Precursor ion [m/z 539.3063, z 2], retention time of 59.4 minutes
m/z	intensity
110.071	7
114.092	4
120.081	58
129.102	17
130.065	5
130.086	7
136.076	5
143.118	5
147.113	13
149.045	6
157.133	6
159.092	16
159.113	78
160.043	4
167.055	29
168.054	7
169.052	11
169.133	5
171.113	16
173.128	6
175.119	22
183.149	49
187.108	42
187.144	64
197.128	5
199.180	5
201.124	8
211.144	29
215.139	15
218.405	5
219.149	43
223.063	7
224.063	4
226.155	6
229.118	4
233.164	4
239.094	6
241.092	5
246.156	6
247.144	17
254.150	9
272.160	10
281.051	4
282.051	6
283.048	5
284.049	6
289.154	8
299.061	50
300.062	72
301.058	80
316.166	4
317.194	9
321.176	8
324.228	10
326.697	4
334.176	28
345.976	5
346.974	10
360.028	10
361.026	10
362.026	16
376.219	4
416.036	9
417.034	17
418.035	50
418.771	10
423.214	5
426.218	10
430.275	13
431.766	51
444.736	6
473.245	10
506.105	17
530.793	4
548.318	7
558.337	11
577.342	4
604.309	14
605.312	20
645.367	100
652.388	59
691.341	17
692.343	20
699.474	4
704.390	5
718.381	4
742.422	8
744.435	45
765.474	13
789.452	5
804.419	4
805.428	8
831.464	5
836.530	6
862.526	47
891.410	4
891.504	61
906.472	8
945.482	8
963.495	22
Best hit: SVFVSQLAAR
Match confidence: firm, 99%
Also possible: nothing close
Modifications: none | Molecular formula: C48H80N14O14 | Mass error: +0.2 ppm | Share of listed intensity explained: 28% | Cleavages seen: 8 of 9 | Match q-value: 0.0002 | Protein's organism: Phaffia rhodozyma | Neutral mass: 1076.598 Da | Order taken from the database: S1-V2
Annotated peaks: imm(F) = 120.081, a2 = 159.113, y1 = 175.119, b2 = 187.108, y2 = 246.156, b3-H2O = 316.166, y3 = 317.194, b3 = 334.176, y4 = 430.275, prec-NH3^2+ = 530.793, y5 = 558.337, y6 = 645.367, y7 = 744.435, y8 = 891.504
Probably co-isolated: IGTLSPWSSK (2+, m/z 538.29): y1 = 147.113, b2 = 171.113, b3 = 272.160, y3 = 321.176, y5 = 604.309, y6 = 691.341, y7 = 804.419

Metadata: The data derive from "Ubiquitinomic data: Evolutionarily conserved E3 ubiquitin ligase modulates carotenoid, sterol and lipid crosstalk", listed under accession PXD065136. Species sampled: Phaffia rhodozyma. Experimental condition: strain: CBS 6938; genotype: wild type; material: cells; time: 12 h culture; extract: K-ε-GG ubiquitin remnant peptide enrichment. The digestion used trypsin. Mass spectrometer Q Exactive HF-X, fragmentation HCD.